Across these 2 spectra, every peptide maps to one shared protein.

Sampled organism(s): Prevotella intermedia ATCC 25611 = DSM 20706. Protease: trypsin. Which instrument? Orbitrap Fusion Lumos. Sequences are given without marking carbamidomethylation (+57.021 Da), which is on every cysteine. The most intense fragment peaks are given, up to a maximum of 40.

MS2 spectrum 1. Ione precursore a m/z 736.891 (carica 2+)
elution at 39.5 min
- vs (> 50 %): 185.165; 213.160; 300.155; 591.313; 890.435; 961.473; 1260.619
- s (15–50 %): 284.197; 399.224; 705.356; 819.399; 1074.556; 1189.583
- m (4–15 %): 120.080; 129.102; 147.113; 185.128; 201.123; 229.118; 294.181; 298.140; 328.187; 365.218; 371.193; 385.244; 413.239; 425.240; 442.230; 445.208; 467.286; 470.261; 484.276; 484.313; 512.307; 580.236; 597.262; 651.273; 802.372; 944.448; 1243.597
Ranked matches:
  VLADLAANNPEAFK, 0.99
Fragment ions: immonium F = 120.080, y1-H2O+ = 129.102, y1+ = 147.113, int. LA = 185.128, a2+ = 185.165, int. DL-CO = 201.123, b2+ = 213.160, int. DL = 229.118, b3+ = 284.197, y2+ = 294.181, int. PEA = 298.140, int. LAD = 300.155, y3+ = 365.218, int. ADLA = 371.193, b4+ = 399.224, int. LADL = 413.239, int. PEAF = 445.208, a5+ = 484.313, b5+ = 512.307, y5+ = 591.313, y6+ = 705.356, y7-NH3+ = 802.372, y7+ = 819.399, y8+ = 890.435, y9-NH3+ = 944.448, y9+ = 961.473, y10+ = 1074.556, y11+ = 1189.583, y12-NH3+ = 1243.597, y12+ = 1260.619

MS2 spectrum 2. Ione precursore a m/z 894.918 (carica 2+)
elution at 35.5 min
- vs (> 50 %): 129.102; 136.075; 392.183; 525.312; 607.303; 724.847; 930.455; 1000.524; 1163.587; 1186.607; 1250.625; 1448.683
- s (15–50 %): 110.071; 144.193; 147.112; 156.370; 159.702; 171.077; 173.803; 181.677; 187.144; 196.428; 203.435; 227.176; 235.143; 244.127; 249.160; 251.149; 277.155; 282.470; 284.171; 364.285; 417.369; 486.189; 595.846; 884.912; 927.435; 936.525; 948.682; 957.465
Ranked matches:
  LYDM[Oxidation]SYSQLM[Oxidation]GALHK, 0.99
Fragment ions: immonium H = 110.071, y1-H2O+ = 129.102, immonium Y = 136.075, y1+ = 147.112, a2+ = 249.160, b2+ = 277.155, y2+ = 284.171, b3+ = 392.183, y5+ = 525.312, y9-CH4SO+ = 936.525, y9+ = 1000.524, y10+ = 1163.587, y11+ = 1250.625, y13-CH4SO+ = 1448.683

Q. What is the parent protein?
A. Large ribosomal subunit protein bL20 (prlT, A0A0H5B4H1).

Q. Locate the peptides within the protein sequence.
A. LYDMSYSQLMGALHK (71-85), VLADLAANNPEAFK (94-107).

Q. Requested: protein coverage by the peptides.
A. 29 of 114 residues, which is 25%.